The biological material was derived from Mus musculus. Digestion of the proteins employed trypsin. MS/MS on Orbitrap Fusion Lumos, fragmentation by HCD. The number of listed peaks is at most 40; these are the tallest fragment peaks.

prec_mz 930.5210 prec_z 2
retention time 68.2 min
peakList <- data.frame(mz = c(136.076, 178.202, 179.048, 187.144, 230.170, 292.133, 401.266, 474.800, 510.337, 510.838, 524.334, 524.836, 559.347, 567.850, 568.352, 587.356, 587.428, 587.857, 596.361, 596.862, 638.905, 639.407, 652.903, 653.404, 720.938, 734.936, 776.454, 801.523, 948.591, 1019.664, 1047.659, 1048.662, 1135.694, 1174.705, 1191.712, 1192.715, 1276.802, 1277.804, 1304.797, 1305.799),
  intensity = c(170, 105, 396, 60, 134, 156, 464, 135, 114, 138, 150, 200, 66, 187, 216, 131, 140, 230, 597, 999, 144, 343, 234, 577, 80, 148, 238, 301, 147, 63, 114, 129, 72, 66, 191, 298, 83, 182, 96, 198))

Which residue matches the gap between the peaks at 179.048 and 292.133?
Taking the difference yields 113.085, in agreement with leucine or isoleucine (L/I), residue mass 113.084.

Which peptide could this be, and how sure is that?
- (tmt)-K(tmt)VDFVSGLYTLC(cam) (99%)

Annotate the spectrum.
Y immonium: 136.076
y1: 179.048
cleaved tag: 230.170
y2: 292.133
b6++: 567.850
b6++ 13C: 568.352
b7-H2O++: 587.356
b1: 587.428
b7++: 596.361
b8++: 652.903
b3: 801.523
b4: 948.591
a5: 1019.664
b5: 1047.659
b5 13C: 1048.662
b7: 1191.712
a8: 1276.802
b8: 1304.797

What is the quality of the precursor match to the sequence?
The deviation from the calculated m/z of 930.5207 is +0.3 ppm.

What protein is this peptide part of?
Homogentisate 1,2-dioxygenase (Hgd, O09173), residues 109 to 120.

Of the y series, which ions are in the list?
y1 and y2.

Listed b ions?
b1, b3, b4, b5, b6, b7 and b8.